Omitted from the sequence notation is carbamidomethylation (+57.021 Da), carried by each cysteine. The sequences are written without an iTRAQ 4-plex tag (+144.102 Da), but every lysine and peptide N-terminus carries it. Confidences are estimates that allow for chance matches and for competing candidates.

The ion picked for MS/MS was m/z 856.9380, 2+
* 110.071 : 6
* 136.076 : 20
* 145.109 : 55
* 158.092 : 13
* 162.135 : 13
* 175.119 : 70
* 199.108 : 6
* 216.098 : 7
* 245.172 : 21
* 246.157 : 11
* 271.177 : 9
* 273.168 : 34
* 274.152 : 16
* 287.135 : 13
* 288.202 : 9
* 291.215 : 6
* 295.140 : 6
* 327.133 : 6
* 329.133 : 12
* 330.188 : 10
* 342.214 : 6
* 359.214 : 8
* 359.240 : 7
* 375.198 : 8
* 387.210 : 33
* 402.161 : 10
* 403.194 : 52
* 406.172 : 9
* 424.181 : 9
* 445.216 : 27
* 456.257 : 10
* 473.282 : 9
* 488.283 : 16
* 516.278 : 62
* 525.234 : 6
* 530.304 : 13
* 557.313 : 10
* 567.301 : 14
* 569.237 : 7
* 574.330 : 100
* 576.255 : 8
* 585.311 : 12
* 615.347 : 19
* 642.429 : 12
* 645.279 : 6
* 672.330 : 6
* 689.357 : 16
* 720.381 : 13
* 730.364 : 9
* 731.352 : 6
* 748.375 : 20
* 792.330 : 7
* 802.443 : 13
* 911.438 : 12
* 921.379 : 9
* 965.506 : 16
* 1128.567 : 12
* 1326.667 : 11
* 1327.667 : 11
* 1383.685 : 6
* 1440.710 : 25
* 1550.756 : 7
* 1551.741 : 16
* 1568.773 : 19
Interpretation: QGGPTYYIDTNALR [very high]
Modifications: only the fixed ones
Chemical formula: C73[13C]3H117N20[15N]O24
Explained intensity: 64%
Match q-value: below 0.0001
Taxon: Mus musculus
Stretches of unproven order: P4-T5
What each peak is:
* 110.071 : 6 "?"
* 136.076 : 20 "imm Y"
* 145.109 : 55 "tag ion"
* 158.092 : 13 "y1-17"
* 162.135 : 13 "?"
* 175.119 : 70 "y1"
* 199.108 : 6 "internal PT"
* 216.098 : 7 "internal TN"
* 245.172 : 21 "a1"
* 246.157 : 11 "?"
* 271.177 : 9 "y2-17"
* 273.168 : 34 "b1"
* 274.152 : 16 "?"
* 287.135 : 13 "internal TNA"
* 288.202 : 9 "y2"
* 291.215 : 6 "?"
* 295.140 : 6 "?"
* 327.133 : 6 "internal YY"
* 329.133 : 12 "?"
* 330.188 : 10 "b2"
* 342.214 : 6 "y3-17"
* 359.214 : 8 "a3"
* 359.240 : 7 "y3"
* 375.198 : 8 "?"
* 387.210 : 33 "b3"
* 402.161 : 10 "internal DTNA"
* 403.194 : 52 "?"
* 406.172 : 9 "?"
* 424.181 : 9 "?"
* 445.216 : 27 "?"
* 456.257 : 10 "y4-17"
* 473.282 : 9 "y4"
* 488.283 : 16 "?"
* 516.278 : 62 "?"
* 525.234 : 6 "internal PTYY"
* 530.304 : 13 "?"
* 557.313 : 10 "a5"
* 567.301 : 14 "b5-18"
* 569.237 : 7 "?"
* 574.330 : 100 "y5"
* 576.255 : 8 "?"
* 585.311 : 12 "b5"
* 615.347 : 19 "?"
* 642.429 : 12 "?"
* 645.279 : 6 "?"
* 672.330 : 6 "y6-17"
* 689.357 : 16 "y6"
* 720.381 : 13 "a6"
* 730.364 : 9 "b6-18"
* 731.352 : 6 "b6-17"
* 748.375 : 20 "b6"
* 792.330 : 7 "?"
* 802.443 : 13 "y7"
* 911.438 : 12 "b7"
* 921.379 : 9 "?"
* 965.506 : 16 "y8"
* 1128.567 : 12 "y9"
* 1326.667 : 11 "y11"
* 1327.667 : 11 "y11 iso1"
* 1383.685 : 6 "y12"
* 1440.710 : 25 "y13"
* 1550.756 : 7 "?"
* 1551.741 : 16 "?"
* 1568.773 : 19 "?"

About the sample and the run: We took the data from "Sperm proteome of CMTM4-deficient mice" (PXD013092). The origin of the sample is Mus musculus. The sample: material: sperm; itraq mix: Cmtm4 knockout and wild type. Digest: trypsin. Spectra from Q Exactive.